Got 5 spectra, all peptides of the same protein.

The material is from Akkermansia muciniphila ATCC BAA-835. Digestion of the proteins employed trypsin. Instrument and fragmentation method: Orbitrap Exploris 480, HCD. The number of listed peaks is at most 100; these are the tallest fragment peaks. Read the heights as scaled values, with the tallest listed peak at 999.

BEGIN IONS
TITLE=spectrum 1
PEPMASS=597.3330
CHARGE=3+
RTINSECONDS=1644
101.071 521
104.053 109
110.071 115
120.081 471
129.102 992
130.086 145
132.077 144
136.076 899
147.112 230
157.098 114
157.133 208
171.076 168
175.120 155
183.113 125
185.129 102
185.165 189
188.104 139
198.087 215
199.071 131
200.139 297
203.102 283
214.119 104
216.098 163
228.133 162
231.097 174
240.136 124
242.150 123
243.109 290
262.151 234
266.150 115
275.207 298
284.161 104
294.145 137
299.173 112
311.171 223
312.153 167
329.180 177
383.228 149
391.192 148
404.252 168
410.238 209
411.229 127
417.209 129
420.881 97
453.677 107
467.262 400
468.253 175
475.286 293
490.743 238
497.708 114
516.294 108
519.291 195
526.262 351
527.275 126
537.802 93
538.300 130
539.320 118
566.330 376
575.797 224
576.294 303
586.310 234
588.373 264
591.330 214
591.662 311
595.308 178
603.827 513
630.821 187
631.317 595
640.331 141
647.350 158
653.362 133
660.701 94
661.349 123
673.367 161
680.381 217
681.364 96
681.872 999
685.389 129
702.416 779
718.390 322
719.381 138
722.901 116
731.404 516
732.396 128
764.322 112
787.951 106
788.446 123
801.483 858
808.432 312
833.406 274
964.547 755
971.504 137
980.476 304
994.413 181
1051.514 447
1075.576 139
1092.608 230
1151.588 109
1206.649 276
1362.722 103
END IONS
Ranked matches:
1. QSIVGVNQYVNLAEKK [0.99]
Assignments: 101.071 is a1, 129.102 is y1-H2O, 130.086 is y1-NH3, 136.076 is immonium Y, 147.112 is y1, 157.098 is int(VG), 157.133 is int(LA-CO), 185.129 is int(LA), 188.104 is a2, 198.087 is b2-H2O, 199.071 is b2-NH3, 200.139 is int(NL-CO), 214.119 is int(VN), 216.098 is b2, 228.133 is int(NL), 243.109 is int(NQ), 275.207 is y2, 299.173 is int(NLA), 311.171 is b3-H2O, 312.153 is b3-NH3, 329.180 is b3, 404.252 is y3, 410.238 is b4-H2O, 411.229 is b4-NH3, 467.262 is b5-H2O, 468.253 is b5-NH3, 475.286 is y4, 537.802 is y9-H2O++, 538.300 is y9-NH3++, 566.330 is b6-H2O, 588.373 is y5, 591.330 is precursor-H2O+++, 591.662 is precursor-NH3+++, 595.308 is y10-NH3++, 603.827 is y10++, 653.362 is y11++, 673.367 is y12-NH3++, 680.381 is b7-H2O, 681.364 is b7-NH3, 681.872 is y12++, 685.389 is y6-NH3, 702.416 is y6, 722.901 is y13-NH3++, 731.404 is y13++, 787.951 is y14++, 788.446 is y14++ isotope, 801.483 is y7, 808.432 is b8-H2O, 964.547 is y8, 971.504 is b9-H2O, 1075.576 is y9-NH3, 1092.608 is y9, 1206.649 is y10, 1362.722 is y12

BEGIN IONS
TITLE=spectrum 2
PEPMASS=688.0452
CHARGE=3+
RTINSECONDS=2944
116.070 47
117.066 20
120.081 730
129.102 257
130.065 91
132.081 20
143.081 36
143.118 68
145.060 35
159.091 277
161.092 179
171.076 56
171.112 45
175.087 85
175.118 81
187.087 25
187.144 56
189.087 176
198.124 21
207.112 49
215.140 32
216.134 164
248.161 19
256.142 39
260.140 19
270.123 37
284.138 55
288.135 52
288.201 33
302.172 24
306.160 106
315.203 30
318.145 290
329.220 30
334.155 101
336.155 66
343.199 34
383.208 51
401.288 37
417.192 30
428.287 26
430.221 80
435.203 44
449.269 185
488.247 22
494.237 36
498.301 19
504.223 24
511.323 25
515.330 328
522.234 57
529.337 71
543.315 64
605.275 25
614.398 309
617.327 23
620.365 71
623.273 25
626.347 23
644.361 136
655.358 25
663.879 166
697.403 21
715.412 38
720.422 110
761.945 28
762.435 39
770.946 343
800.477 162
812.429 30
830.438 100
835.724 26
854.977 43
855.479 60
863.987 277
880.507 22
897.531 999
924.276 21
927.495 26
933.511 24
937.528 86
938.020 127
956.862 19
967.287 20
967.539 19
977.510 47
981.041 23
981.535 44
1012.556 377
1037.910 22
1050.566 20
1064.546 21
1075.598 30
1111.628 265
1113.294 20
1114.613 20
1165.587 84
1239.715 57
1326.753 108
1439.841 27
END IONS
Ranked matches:
1. TSFWTLSKVDPWVNLLR [0.99]
Assignments: 120.081 is immonium F, 159.091 is immonium W, 161.092 is a2, 171.076 is b2-H2O, 175.118 is y1, 187.144 is int(TL-CO), 189.087 is b2, 198.124 is int(SK-H2O), 215.140 is int(TL), 216.134 is int(SK), 256.142 is int(PW-CO), 260.140 is int(WT-CO), 270.123 is int(WT-H2O), 284.138 is int(PW), 288.135 is int(WT), 288.201 is y2, 302.172 is int(TLS), 306.160 is int(FW-CO), 315.203 is int(SKV), 318.145 is b3-H2O, 329.220 is int(LSK), 334.155 is int(FW), 336.155 is b3, 343.199 is int(KVD), 383.208 is int(PWV), 401.288 is y3, 417.192 is int(FWT-H2O), 428.287 is int(LSKV), 435.203 is int(FWT), 449.269 is y7++, 488.247 is int(WTLS), 494.237 is a4, 498.301 is y4-NH3, 504.223 is b4-H2O, 515.330 is y4, 522.234 is b4, 605.275 is b5-H2O, 614.398 is y5, 620.365 is y10++, 663.879 is y11++, 720.422 is y12++, 761.945 is y13-H2O++, 762.435 is y13-NH3++, 770.946 is y13++, 800.477 is y6, 854.977 is y14-H2O++, 855.479 is y14-NH3++, 863.987 is y14++, 880.507 is y7-NH3, 897.531 is y7, 937.528 is y15++, 981.041 is y16++, 981.535 is y16++ isotope, 1012.556 is y8, 1050.566 is b9, 1111.628 is y9, 1165.587 is b10, 1239.715 is y10, 1326.753 is y11, 1439.841 is y12

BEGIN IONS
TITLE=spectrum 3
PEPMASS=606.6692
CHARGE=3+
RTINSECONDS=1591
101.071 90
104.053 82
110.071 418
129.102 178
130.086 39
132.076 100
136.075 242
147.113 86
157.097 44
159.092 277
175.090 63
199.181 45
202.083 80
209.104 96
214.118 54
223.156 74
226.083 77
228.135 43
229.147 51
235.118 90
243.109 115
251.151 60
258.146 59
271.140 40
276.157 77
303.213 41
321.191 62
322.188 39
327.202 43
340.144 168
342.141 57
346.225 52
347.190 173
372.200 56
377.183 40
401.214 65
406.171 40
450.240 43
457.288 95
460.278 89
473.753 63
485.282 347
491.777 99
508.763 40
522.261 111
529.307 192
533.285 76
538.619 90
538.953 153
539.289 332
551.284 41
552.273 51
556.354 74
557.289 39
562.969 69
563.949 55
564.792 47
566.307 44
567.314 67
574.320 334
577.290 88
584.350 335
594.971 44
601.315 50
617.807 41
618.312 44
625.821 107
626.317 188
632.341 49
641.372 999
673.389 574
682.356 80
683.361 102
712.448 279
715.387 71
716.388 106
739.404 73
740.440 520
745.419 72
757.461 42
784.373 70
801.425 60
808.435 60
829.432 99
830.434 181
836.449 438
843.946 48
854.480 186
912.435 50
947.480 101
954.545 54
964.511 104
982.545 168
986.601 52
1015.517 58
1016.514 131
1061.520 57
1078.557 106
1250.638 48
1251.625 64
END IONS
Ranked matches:
1. RQSIVGVNQYVNLAEK [0.99]
Assignments: 101.071 is immonium Q, 129.102 is y1-H2O, 130.086 is y1-NH3, 136.075 is immonium Y, 147.113 is y1, 157.097 is int(VG), 214.118 is int(VN), 228.135 is int(NL), 243.109 is int(NQ), 258.146 is y2-H2O, 271.140 is int(GVN), 276.157 is y2, 321.191 is b6++, 327.202 is int(VNL), 347.190 is y3, 372.200 is b3, 377.183 is int(YVN), 406.171 is int(NQY), 457.288 is a4, 460.278 is y4, 473.753 is y8-H2O++, 485.282 is b4, 491.777 is b9++, 556.354 is a5, 557.289 is y5-NH3, 564.792 is b10-NH3++, 574.320 is y5, 584.350 is b5, 641.372 is b6, 673.389 is y6, 712.448 is a7, 715.387 is y13-NH3++, 740.440 is b7, 836.449 is y7, 854.480 is b8, 947.480 is y8-NH3, 954.545 is a9, 964.511 is y8, 982.545 is b9, 1061.520 is y9-NH3, 1078.557 is y9
Likely interfering peptide: MAHILPHWNWPERK [z=3] - 303.213 is y2, 340.144 is b3, 529.307 is y4, 829.432 is y6, 1015.517 is y7

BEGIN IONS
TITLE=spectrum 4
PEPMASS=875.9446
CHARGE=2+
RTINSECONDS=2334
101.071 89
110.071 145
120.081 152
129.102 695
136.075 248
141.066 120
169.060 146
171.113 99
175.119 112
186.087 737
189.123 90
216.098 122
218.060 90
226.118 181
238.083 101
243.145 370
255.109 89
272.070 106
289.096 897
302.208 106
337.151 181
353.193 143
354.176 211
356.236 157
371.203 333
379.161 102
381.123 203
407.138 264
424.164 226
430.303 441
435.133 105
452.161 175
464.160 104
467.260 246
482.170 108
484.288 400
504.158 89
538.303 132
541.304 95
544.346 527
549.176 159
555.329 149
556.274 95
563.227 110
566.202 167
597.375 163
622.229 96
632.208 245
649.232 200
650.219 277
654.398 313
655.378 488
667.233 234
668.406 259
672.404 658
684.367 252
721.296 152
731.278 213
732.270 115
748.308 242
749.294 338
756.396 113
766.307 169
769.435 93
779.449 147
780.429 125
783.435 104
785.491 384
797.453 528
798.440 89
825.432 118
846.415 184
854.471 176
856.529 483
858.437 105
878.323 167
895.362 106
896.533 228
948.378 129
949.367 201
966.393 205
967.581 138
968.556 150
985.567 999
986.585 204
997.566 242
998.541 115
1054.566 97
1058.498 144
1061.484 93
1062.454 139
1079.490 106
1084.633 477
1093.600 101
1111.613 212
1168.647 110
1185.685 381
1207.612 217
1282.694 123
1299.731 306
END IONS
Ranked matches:
1. ANCYNTVEAIQNKIGL [0.99]
Assignments: 101.071 is immonium Q, 136.075 is immonium Y, 169.060 is b2-NH3, 171.113 is y2-H2O, 186.087 is b2, 189.123 is y2, 216.098 is int(NT), 218.060 is int(NC), 243.145 is int(NK), 272.070 is b3-NH3, 289.096 is b3, 302.208 is y3, 371.203 is int(QNK), 379.161 is int(YNT), 381.123 is int(NCY), 424.164 is a4, 430.303 is y4, 435.133 is b4-NH3, 452.161 is b4, 482.170 is int(CYNT), 484.288 is y9-H2O++, 544.346 is y5, 549.176 is b5-NH3, 566.202 is b5, 650.219 is b6-NH3, 655.378 is y6-NH3, 672.404 is y6, 748.308 is b7-H2O, 749.294 is b7-NH3, 785.491 is y7, 856.529 is y8, 895.362 is b8, 949.367 is b9-NH3, 966.393 is b9, 985.567 is y9, 1061.484 is b10-H2O, 1062.454 is b10-NH3, 1079.490 is b10, 1084.633 is y10, 1168.647 is y11-NH3, 1185.685 is y11, 1282.694 is y12-NH3, 1299.731 is y12

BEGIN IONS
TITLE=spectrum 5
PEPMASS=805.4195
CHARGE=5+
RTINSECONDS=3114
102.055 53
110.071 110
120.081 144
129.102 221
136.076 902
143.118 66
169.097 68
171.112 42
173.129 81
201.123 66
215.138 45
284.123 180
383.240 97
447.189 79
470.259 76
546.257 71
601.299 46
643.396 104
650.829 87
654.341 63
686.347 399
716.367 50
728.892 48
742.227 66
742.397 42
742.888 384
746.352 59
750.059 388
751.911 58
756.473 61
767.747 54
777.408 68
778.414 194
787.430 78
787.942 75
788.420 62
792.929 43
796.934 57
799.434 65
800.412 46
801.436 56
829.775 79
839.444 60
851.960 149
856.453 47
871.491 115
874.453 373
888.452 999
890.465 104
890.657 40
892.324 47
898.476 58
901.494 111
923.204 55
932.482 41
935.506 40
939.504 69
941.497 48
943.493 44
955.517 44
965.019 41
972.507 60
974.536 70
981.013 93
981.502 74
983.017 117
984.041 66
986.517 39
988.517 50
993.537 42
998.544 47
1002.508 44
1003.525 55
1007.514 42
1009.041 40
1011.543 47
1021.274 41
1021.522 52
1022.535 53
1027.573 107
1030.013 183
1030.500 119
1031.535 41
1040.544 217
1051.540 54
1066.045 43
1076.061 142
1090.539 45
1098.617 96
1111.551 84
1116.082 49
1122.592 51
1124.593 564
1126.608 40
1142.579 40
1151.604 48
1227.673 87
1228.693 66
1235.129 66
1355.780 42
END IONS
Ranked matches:
1. ALRETRPDMMVALAGYPADYVEAFKEAGVDIFIHVK [0.99]
Assignments: 102.055 is immonium E, 110.071 is immonium H, 120.081 is immonium F, 129.102 is y1-H2O, 136.076 is immonium Y, 143.118 is int(VA-CO), 169.097 is int(PA), 171.112 is int(VA), 215.138 is y5+++, 284.123 is int(PAD), 383.240 is y3, 447.189 is int(YPAD), 470.259 is b8++, 546.257 is int(PADYV), 601.299 is b10++, 643.396 is y5, 650.829 is b11++, 686.347 is b12++, 742.888 is b13++, 750.059 is y20+++, 751.911 is y13++, 756.473 is y6, 778.414 is b14++, 787.430 is y14++, 851.960 is y15++, 871.491 is y7, 888.452 is b16++, 901.494 is y16++, 939.504 is b8, 941.497 is y26+++, 972.507 is b18++, 983.017 is y17++, 1030.013 is b19++, 1031.535 is y18-H2O++, 1040.544 is y18++, 1051.540 is b29+++, 1076.061 is y19++, 1098.617 is y10, 1111.551 is b20++, 1116.082 is y20-NH3++, 1124.593 is y20++, 1151.604 is y31+++, 1227.673 is y11, 1355.780 is y12

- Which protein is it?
  Methylmalonyl-CoA mutase (Amuc_1984, B2UNS9).

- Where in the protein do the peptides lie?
  TSFWTLSKVDPWVNLLR (317-333), RQSIVGVNQYVNLAEK (447-462), QSIVGVNQYVNLAEKK (448-463), ALRETRPDMMVALAGYPADYVEAFKEAGVDIFIHVK (633-668), ANCYNTVEAIQNKIGL (669-684).

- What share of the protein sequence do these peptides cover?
  13% coverage, from 86 of 684 residues.